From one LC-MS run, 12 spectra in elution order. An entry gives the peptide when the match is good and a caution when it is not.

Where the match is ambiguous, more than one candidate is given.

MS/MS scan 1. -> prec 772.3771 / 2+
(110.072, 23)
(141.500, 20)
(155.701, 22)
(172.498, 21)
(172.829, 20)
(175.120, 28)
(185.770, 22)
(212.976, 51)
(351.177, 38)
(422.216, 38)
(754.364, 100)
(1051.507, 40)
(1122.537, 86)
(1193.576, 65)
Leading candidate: VGGHAAEYGAEALE[Methyl]R (confidence 0.15); or VGGHAAEYGAE[Methyl]ALER (confidence 0.10); or VGGHAAE[Methyl]YGAEALER (confidence 0.10); or anything else (confidence 0.65)
Peak assignments (first sequence): {"1122.537": "y10", "1193.576": "y11", "1051.507": "y9", "422.216": "b5", "351.177": "b4", "175.120": "y1", "110.072": "imm H"}

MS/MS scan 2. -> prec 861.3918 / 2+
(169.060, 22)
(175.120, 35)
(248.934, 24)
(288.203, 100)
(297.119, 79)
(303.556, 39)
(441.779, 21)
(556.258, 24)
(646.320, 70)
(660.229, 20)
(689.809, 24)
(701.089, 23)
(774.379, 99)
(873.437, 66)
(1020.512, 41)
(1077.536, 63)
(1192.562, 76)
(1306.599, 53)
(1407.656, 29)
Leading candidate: EGQTNN[Deamidated]GFVQNEDIR (confidence 0.99)
Explained intensity: 81%; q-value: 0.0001; Residues the ladder does not order: E1-Q3, N11-D13
Peak assignments: {"288.203": "y2", "774.379": "y6", "297.119": "b3-H2O", "1192.562": "y10", "646.320": "y5", "873.437": "y7", "1077.536": "y9", "1306.599": "y11", "1020.512": "y8", "175.120": "y1", "1407.656": "y12", "169.060": "b2-H2O"}

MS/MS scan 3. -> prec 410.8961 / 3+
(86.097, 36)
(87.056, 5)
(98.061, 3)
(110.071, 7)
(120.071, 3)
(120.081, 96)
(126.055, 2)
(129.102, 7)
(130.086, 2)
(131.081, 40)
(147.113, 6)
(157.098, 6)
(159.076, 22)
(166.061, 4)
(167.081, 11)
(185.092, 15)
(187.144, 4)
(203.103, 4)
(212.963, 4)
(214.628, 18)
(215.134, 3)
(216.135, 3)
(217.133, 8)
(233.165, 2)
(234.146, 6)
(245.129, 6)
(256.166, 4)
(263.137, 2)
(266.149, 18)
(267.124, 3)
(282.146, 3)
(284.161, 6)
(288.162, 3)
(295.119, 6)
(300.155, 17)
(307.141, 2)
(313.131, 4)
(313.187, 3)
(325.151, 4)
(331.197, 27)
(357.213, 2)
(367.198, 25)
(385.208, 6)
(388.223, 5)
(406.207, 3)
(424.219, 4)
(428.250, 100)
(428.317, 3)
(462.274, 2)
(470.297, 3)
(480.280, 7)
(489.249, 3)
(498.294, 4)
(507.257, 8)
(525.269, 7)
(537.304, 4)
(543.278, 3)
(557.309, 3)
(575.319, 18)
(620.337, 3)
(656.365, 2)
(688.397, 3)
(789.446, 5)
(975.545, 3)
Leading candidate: SPASVTLFPPSK (confidence 0.75); or anything else (confidence 0.25)
Peak assignments: {"428.250": "y4", "120.081": "imm F", "131.081": "internal AS-CO", "86.097": "imm L/I", "331.197": "y3", "159.076": "internal AS", "214.628": "y4++", "575.319": "y5", "185.092": "b2", "167.081": "b2-H2O", "217.133": "internal FP-CO", "129.102": "y1-H2O", "525.269": "b6-H2O", "234.146": "y2", "245.129": "internal FP", "157.098": "a2", "147.113": "y1", "789.446": "y7", "424.219": "b5-H2O", "325.151": "b4-H2O", "288.162": "y5++", "313.187": "y3-H2O", "543.278": "b6", "557.309": "y5-H2O", "688.397": "y6", "975.545": "y9", "282.146": "internal PPS", "216.135": "y2-H2O", "130.086": "y1-NH3", "656.365": "b7"}

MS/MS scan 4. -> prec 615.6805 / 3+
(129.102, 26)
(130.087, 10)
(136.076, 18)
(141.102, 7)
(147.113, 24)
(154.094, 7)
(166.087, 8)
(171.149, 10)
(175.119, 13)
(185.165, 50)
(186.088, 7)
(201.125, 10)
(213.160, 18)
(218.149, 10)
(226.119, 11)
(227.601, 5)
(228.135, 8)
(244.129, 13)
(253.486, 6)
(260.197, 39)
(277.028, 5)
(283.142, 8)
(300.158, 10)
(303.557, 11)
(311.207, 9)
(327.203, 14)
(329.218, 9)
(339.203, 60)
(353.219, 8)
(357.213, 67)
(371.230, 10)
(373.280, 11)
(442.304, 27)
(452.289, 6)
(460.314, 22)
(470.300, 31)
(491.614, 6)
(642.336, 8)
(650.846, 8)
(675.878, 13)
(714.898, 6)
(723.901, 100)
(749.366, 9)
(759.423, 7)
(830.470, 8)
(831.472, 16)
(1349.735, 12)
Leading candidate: VLNAPPGTSLISFSNKAK picked at isotope +1 (confidence 0.90)
Explained intensity: 38%; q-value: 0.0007; Residues the ladder does not order: V1-L2, P6-K16
Peak assignments: {"723.901": "y14++", "185.165": "a2", "129.102": "y1-H2O", "147.113": "y1", "213.160": "b2", "327.203": "b3", "1349.735": "y13", "218.149": "y2", "130.087": "y1-NH3", "201.125": "y2-NH3", "329.218": "y3-NH3", "283.142": "internal NAP", "759.423": "y15++", "714.898": "y14-H2O++"}

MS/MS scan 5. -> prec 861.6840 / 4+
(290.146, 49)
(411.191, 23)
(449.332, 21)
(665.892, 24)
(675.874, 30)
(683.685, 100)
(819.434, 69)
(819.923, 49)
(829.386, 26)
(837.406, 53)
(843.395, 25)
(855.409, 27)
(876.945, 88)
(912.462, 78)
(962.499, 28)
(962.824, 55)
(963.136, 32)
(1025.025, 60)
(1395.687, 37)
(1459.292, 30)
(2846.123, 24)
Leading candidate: TASTPTPPQTGGGLEPQAN[Deamidated]GETPQVAVVVRPDDR (confidence 0.55); or anything else (confidence 0.45)
Peak assignments: {"683.685": "y19+++", "876.945": "y16++", "912.462": "y17++", "819.434": "y15++", "1025.025": "y19++", "290.146": "y2", "1395.687": "b15", "675.874": "y12++", "962.499": "y28+++"}

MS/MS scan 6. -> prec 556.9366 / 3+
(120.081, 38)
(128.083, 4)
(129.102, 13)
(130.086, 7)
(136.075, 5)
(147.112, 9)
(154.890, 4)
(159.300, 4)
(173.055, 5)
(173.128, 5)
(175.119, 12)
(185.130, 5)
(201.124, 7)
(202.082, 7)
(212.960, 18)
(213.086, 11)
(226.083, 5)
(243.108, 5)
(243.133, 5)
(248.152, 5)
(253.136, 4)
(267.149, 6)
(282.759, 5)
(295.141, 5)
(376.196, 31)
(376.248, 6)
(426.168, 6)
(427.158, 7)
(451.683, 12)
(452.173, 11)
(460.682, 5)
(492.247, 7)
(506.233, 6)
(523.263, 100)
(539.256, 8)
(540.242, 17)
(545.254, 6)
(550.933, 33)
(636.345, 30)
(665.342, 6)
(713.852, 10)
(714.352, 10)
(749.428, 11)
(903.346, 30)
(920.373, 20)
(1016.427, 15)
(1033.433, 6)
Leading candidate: QNSNIEPDLIFSNR + a sodium ion in place of a proton (+21.982 Da) (site open) (confidence 0.90)
Peak assignments: {"523.263": "y4", "120.081": "imm F", "550.933": "prec-H2O+++", "376.196": "y3", "903.346": "b8-NH3", "636.345": "y5", "920.373": "b8", "540.242": "b5-NH3", "1016.427": "b9-NH3", "175.119": "y1", "749.428": "y6", "714.352": "y12++ isotope", "713.852": "y12++", "539.256": "b5-H2O", "492.247": "y8++", "202.082": "internal NS", "427.158": "b4-NH3", "506.233": "y4-NH3", "426.168": "b4-H2O", "226.083": "b2-NH3", "243.108": "b2", "243.133": "internal IE"}

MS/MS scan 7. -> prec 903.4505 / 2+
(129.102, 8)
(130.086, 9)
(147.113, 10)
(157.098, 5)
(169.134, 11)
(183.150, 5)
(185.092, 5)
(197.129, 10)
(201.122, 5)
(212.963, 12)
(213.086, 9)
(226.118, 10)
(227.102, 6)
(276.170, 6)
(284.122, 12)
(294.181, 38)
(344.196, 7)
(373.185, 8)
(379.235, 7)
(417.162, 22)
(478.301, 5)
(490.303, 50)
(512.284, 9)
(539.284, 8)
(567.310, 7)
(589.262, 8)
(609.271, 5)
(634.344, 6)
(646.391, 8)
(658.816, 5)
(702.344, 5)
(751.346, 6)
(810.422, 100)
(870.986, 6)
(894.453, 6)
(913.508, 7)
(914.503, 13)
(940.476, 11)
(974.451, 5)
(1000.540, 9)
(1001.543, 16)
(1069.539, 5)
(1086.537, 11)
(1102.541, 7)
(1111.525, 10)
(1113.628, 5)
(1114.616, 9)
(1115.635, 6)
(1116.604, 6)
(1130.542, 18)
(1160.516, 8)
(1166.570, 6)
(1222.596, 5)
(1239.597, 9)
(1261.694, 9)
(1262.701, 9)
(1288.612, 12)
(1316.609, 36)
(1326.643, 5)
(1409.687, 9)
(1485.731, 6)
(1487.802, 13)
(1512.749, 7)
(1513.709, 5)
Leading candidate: ADPLGLQAEQDGVPVFK, carrying a sodium ion in place of a proton (+21.982 Da) at an undetermined site (confidence 0.90)
Peak assignments: {"810.422": "y15++", "490.303": "y4", "294.181": "y2", "1316.609": "b13", "1288.612": "a13", "284.122": "b3", "169.134": "internal VP-CO", "197.129": "internal VP", "147.113": "y1", "1239.597": "y11", "213.086": "internal DP", "130.086": "y1-NH3", "129.102": "y1-H2O", "1160.516": "b11", "646.391": "y6", "567.310": "b6", "344.196": "internal PVF", "276.170": "y2-H2O", "894.453": "prec-H2O++", "157.098": "internal GV", "185.092": "internal DP-CO"}

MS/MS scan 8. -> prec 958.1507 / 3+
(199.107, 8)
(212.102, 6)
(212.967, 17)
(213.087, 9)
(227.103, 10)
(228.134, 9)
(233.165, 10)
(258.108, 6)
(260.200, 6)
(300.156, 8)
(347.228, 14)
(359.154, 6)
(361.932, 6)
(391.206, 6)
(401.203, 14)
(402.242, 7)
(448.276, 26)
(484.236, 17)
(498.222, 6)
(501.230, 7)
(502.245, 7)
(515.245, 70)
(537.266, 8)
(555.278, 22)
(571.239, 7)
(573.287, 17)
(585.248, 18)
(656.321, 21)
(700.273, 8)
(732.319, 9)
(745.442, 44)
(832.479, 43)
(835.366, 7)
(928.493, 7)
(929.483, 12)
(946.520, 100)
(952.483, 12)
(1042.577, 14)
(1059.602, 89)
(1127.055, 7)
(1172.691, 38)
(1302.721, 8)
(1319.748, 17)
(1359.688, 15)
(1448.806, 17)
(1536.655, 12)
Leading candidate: QGC[Propionamide]KHLTQAVC[Propionamide]TVKSTDSC[Propionamide]LFFIK picked at isotope +2 (confidence 0.60); or anything else (confidence 0.40)
Peak assignments: {"656.321": "b11++", "484.236": "b8++", "1359.688": "y11", "952.483": "y16++", "928.493": "y7", "260.200": "y2"}

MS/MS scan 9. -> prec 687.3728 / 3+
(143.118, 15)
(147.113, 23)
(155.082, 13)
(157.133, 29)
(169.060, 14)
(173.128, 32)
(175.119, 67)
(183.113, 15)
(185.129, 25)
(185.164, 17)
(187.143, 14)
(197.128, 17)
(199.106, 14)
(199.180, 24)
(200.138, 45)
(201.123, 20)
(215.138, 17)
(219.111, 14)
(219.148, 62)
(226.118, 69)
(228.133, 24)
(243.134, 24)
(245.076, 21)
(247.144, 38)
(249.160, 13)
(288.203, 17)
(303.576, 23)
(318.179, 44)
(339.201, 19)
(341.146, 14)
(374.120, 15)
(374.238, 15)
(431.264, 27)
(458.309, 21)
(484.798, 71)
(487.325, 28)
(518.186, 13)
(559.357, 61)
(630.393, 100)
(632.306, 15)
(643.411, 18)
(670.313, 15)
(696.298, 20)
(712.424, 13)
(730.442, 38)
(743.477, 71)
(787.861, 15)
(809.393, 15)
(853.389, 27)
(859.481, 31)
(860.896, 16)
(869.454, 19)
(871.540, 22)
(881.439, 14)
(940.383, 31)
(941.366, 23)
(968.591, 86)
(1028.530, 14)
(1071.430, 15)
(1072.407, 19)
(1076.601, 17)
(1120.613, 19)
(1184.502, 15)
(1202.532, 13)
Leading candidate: VFALVDEESTPQLATVLAR picked at isotope +1 (confidence 0.99)
Explained intensity: 41%; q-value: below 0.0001; Residues the ladder does not order: V1-F2, V5-T10, V16-A18
Peak assignments: {"630.393": "y6", "968.591": "y9", "484.798": "y9++", "743.477": "y7", "175.119": "y1", "219.148": "a2", "559.357": "y5", "318.179": "b3", "247.144": "b2", "431.264": "b4", "871.540": "y8", "458.309": "y4", "339.201": "internal PQL", "374.120": "internal DEE"}

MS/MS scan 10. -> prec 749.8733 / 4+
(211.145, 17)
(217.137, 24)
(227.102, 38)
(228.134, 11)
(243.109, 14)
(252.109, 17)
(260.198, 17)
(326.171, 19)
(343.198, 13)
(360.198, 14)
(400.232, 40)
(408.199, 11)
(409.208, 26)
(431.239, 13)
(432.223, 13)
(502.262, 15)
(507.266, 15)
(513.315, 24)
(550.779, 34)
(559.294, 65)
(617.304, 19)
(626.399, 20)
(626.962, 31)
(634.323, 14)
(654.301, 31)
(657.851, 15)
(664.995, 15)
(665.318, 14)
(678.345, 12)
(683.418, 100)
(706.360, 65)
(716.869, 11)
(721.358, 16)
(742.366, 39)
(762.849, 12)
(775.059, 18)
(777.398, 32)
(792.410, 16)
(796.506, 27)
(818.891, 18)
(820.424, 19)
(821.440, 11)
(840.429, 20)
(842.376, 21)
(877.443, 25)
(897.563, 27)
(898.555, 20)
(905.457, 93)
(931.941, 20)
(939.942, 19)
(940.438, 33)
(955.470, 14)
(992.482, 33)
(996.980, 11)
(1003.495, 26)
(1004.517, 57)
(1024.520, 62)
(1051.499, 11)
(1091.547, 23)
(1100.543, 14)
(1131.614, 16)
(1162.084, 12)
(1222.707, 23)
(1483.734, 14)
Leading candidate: NHGVVM[Oxidation]PDANKENTLN[Deamidated]QLVGAAFGAAGQR (confidence 0.30); or NHGVVM[Oxidation]PDANKEN[Deamidated]TLNQLVGAAFGAAGQR (confidence 0.15); or NHGVVM[Oxidation]PDAN[Deamidated]KENTLNQLVGAAFGAAGQR (confidence 0.15); or NHGVVM[Oxidation]PDANKENTLNQ[Deamidated]LVGAAFGAAGQR (confidence 0.10); or anything else (confidence 0.30)
Peak assignments (first sequence): {"905.457": "y10", "559.294": "y6", "706.360": "y7", "1004.517": "y11", "940.438": "b17++", "777.398": "y8", "654.301": "b6", "818.891": "b15++", "252.109": "b2", "721.358": "y28++++", "507.266": "b5", "360.198": "y3", "431.239": "y4", "408.199": "b4", "996.980": "b18++", "228.134": "internal VGA"}

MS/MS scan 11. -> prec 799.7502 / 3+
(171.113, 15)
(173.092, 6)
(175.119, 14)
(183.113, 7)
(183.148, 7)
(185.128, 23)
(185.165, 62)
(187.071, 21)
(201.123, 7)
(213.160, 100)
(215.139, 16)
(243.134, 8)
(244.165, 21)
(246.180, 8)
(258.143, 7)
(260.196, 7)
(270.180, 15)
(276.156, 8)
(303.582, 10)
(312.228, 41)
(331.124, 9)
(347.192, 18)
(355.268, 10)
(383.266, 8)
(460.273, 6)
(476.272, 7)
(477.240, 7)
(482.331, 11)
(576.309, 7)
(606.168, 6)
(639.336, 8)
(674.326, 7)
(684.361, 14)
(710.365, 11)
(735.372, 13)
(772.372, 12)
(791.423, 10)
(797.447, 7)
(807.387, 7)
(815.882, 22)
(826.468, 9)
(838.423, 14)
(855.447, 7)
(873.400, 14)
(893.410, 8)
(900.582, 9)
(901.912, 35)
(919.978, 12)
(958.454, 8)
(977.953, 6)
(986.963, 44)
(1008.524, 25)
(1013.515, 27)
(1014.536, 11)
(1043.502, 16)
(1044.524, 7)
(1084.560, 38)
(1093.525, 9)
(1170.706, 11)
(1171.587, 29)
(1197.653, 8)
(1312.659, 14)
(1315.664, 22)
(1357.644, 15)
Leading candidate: VLVIGLGN[Deamidated]SGC[Propionamide]DIASELSHIAEK (confidence 0.99)
Explained intensity: 63%; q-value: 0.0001; Residues the ladder does not order: V1-L2, G10-C11, S15-E16, S18-H19, E22-K23
Peak assignments: {"213.160": "b2", "185.165": "a2", "986.963": "y19++", "312.228": "b3", "1084.560": "y10", "901.912": "y17++", "1013.515": "y9", "185.128": "internal IA", "815.882": "y15++", "347.192": "y3", "215.139": "internal EL-CO", "1043.502": "y20++", "270.180": "internal VIG", "171.113": "internal IG", "1312.659": "y12", "873.400": "y16++", "684.361": "y6", "772.372": "y14++", "482.331": "b5", "958.454": "y18++", "276.156": "y2", "893.410": "y17-NH3++", "383.266": "internal LVIG", "243.134": "internal EL", "1197.653": "y11", "258.143": "y2-H2O", "797.447": "y7", "807.387": "y15-NH3++", "183.113": "internal LS-H2O", "201.123": "internal LS", "977.953": "y19-H2O++", "460.273": "y4"}

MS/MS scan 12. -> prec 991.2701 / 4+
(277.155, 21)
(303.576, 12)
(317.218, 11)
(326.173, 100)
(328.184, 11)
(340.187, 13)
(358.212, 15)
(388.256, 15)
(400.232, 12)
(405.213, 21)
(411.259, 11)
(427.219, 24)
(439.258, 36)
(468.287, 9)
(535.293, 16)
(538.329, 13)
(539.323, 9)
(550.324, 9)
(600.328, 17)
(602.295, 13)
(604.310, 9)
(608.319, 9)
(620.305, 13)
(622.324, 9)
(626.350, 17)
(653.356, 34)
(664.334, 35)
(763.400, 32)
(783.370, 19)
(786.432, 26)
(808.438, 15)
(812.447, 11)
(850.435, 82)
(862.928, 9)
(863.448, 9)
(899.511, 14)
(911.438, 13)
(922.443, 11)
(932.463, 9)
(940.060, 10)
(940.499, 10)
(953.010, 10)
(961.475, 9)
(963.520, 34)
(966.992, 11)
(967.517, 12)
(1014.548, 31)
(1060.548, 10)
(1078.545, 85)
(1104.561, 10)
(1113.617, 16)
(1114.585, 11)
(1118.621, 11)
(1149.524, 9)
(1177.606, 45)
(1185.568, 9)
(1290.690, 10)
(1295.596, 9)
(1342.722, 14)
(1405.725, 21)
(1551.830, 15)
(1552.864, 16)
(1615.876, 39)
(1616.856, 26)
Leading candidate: YIQSQYGASVSAKPELPLFYTPIDLVDISVEM[Oxidation]AGLK picked at isotope +3 (confidence 0.99)
Explained intensity: 73%; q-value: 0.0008; Residues the ladder does not order: Y1-I2, S4-Q5, G7-A8, S9-L18, Y20-T21, P22-I23, G34-K36
Peak assignments: {"326.173": "internal PID", "1078.545": "y10", "850.435": "y8", "1177.606": "y11", "1615.876": "y15", "439.258": "internal PIDL", "664.334": "y6", "963.520": "y9", "653.356": "internal PIDLVD", "763.400": "y7", "1014.548": "y10-CH4SO", "786.432": "y8-CH4SO", "427.219": "internal TPID", "405.213": "b3", "277.155": "b2", "1405.725": "y13", "783.370": "b6", "535.293": "y5", "1113.617": "y11-CH4SO", "358.212": "internal PLF", "808.438": "y15++", "1551.830": "y29-NH3++", "388.256": "y4", "911.438": "b8", "602.295": "b5-H2O", "620.305": "b5", "340.187": "internal PEL", "317.218": "y3", "328.184": "internal DLV", "966.992": "b18++", "940.499": "y17++", "1290.690": "y12", "1060.548": "y10-H2O", "622.324": "internal PLFYT", "550.324": "internal PELPL"}

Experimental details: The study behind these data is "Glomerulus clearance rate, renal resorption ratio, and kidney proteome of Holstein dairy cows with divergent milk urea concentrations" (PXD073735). Sample species: Bos taurus. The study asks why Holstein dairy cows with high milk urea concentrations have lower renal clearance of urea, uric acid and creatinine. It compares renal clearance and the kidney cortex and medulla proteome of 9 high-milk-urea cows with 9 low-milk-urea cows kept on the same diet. Proteins were digested with trypsin. Run on Q Exactive HF.